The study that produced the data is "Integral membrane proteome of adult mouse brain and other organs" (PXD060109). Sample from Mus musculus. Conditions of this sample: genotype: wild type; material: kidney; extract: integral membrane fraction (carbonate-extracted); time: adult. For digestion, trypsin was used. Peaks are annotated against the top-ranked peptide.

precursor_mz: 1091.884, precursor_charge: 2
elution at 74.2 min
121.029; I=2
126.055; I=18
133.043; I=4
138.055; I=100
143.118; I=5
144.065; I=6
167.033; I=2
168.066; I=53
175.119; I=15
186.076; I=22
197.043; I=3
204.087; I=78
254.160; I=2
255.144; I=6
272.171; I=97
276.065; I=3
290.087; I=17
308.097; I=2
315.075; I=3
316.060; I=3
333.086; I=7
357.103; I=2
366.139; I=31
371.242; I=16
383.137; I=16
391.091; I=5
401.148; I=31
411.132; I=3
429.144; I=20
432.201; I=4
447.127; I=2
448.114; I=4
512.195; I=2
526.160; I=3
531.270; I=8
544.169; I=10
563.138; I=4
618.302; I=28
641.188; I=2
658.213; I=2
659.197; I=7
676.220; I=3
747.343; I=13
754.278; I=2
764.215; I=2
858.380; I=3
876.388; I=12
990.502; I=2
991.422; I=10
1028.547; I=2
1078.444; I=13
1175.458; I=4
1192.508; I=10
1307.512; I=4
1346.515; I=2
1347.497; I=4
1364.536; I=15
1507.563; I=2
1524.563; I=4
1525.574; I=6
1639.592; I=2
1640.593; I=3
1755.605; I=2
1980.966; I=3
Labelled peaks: y(1) +R 175.119, y(2) +P 272.171, y(3) +V 371.242, y(4) +C(cam) 531.270, y(5) +S 618.302, y(6) +E 747.343, y(7) +E 876.388, y(8) +D 991.422, y(9) +S 1078.444, y(11) +DN 1307.512, y(12) +G 1364.536, y(13) +C(cam) 1524.563, y(14) +D 1639.592, b(3) +C(pyrocam)DG 316.060, b(4) +I 429.144, b(5) +D 544.169, b(6) +D 659.197, y(2)-H2O 254.160, y(2)-NH3 255.144, y(7)-H2O 858.380, y(10)-NH3 1175.458, y(12)-H2O 1346.515, y(13)-NH3 2+ 754.278, b(4)-H2O 411.132, b(5)-H2O 526.160, b(6)-H2O 641.188, a(4) 401.148, internal-DC(cam) 276.065, internal-DC(cam)G 333.086, internal-DDC(cam) 391.091, internal-C(cam)GDN 447.127, internal-DDC(cam)G 448.114, immonium C(cam) 133.043, y(13) isotope 1525.574, y(14) isotope 1640.593
Candidate sequences: {"C(pyrocam)DGIDDC(cam)GDNSDEESC(cam)VPR": "more likely than not, 70%"}
Observed mass: 2181.753 Da